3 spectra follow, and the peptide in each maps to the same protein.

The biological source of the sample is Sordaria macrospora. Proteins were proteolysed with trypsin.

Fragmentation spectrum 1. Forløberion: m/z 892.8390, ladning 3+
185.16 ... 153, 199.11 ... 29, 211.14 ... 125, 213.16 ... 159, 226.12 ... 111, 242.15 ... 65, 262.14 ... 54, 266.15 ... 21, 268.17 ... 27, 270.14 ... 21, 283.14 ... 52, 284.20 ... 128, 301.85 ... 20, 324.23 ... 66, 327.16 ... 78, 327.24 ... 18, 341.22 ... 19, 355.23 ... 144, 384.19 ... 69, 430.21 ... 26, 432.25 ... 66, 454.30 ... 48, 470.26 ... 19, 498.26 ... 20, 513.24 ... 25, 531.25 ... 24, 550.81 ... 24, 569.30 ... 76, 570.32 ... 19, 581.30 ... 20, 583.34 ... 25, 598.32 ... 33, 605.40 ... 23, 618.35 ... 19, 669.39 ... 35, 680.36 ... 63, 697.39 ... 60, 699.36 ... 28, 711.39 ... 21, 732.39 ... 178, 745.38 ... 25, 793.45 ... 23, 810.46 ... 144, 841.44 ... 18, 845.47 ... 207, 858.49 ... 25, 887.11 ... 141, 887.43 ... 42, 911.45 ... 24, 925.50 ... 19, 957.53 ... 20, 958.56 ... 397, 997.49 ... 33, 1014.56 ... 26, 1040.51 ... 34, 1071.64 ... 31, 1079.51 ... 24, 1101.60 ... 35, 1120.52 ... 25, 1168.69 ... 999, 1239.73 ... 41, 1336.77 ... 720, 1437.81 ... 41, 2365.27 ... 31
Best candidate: LVAAVENIFGPQTPAPILINSVAVDK, 99%
Peak labels:
199.11	internal-TP
211.14	internal-PI
213.16	b2+
226.12	internal-PQ
242.15	internal-VAA
262.14	y2+
266.15	internal-PAP
270.14	internal-TPA
283.14	internal-GPQ
284.20	b3+
324.23	internal-PIL
327.16	internal-PQT
327.24	a4+
341.22	internal-LIN
355.23	b4+
384.19	internal-GPQT
430.21	internal-FGPQ
432.25	y4+
454.30	b5+
583.34	b6+
605.40	internal-PAPILI
618.35	y6+
669.39	a7+
680.36	b7-NH3+
697.39	b7+
732.39	y7+
793.45	b8-NH3+
810.46	b8+
845.47	y8+
925.50	y18-NH3++
957.53	b9+
958.56	y9+
1014.56	b10+
1071.64	y10+
1168.69	y11+
1239.73	y12+
1336.77	y13+
1437.81	y14+

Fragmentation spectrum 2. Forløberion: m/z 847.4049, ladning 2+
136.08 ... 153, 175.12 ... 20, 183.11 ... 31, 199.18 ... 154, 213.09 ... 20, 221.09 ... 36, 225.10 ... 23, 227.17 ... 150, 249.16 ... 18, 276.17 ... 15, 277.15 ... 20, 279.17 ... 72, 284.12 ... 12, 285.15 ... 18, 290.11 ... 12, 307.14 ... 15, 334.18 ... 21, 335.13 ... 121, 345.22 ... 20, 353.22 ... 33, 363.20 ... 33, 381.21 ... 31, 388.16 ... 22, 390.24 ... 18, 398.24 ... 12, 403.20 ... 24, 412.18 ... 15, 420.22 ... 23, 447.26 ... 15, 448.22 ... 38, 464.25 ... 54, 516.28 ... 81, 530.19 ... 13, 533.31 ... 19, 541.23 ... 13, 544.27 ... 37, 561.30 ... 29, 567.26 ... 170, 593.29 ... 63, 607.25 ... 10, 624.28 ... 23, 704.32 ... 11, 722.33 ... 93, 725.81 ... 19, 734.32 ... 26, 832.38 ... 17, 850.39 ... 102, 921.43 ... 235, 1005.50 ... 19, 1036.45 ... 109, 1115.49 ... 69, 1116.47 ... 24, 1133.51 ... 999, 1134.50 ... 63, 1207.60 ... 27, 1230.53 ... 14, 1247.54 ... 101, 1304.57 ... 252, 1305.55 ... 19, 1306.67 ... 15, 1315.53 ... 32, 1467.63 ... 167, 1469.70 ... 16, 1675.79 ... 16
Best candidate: LLYGNPDAQEETSTR, 99%
Peak labels:
136.08	imm(Y)
175.12	y1+
199.18	a2+
213.09	internal-PD
221.09	internal-YG
227.17	b2+
249.16	internal-LY-CO
276.17	y2+
277.15	internal-LY
284.12	internal-PDA
334.18	internal-LYG
335.13	internal-YGN
363.20	y3+
390.24	b3+
412.18	internal-PDAQ
447.26	b4+
448.22	internal-LYGN
464.25	y4+
533.31	a5+
541.23	internal-PDAQE
544.27	b5-NH3+
561.30	b5+
567.26	y10++
593.29	y5+
624.28	y11++
704.32	y6-H2O+
722.33	y6+
725.81	y13-NH3++
734.32	y13++
832.38	y7-H2O+
850.39	y7+
921.43	y8+
1036.45	y9+
1115.49	y10-H2O+
1116.47	y10-NH3+
1133.51	y10+
1230.53	y11-NH3+
1247.54	y11+
1304.57	y12+
1467.63	y13+

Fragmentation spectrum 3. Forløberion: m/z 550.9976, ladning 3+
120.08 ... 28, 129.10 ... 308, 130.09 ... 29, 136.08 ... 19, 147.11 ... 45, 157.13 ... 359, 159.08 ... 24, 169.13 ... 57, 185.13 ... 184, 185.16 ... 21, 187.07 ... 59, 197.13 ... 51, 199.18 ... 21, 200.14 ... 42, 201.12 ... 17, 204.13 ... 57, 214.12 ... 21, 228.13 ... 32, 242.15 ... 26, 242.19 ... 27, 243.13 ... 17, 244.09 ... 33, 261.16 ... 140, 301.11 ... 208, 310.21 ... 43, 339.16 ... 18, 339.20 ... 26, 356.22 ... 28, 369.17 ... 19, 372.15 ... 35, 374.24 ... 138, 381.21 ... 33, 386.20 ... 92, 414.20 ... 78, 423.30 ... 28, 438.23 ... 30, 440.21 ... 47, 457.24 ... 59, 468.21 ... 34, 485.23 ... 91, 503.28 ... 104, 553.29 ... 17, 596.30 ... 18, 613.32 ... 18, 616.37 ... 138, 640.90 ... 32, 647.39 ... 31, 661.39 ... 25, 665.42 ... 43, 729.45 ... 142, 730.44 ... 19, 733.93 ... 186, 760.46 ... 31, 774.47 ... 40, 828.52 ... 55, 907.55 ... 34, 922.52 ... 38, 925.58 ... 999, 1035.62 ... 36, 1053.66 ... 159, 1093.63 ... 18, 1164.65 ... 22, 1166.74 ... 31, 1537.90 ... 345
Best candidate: LAGENLKPVLLELGGK, 99%
Peak labels:
129.10	y1-H2O+
130.09	y1-NH3+
147.11	y1+
157.13	a2+
159.08	internal-GE-CO
169.13	internal-PV-CO
185.13	b2+
187.07	internal-GE
197.13	internal-PV
200.14	internal-NL-CO
204.13	y2+
228.13	internal-NL
242.15	b3+
242.19	internal-LK
243.13	internal-LE
244.09	internal-EN
261.16	y3+
301.11	internal-GEN
310.21	internal-PVL
356.22	y7-H2O++
372.15	internal-AGEN
374.24	y4+
414.20	internal-GENL
423.30	internal-PVLL
468.21	b5-NH3+
503.28	y5+
616.37	y6+
640.90	y12++
665.42	internal-PVLLEL
729.45	y7+
733.93	y14++
828.52	y8+
925.58	y9+
1035.62	b10+
1053.66	y10+
1537.90	y15+

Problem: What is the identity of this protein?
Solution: Aldehyde dehydrogenase domain-containing protein (SMACR_04952, A0A8S9A6K5).

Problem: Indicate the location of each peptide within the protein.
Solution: LAGENLKPVLLELGGK (241-256), LVAAVENIFGPQTPAPILINSVAVDK (306-331), LLYGNPDAQEETSTR (346-360).

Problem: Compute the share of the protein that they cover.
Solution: In residues: 57 of 476, or 12%.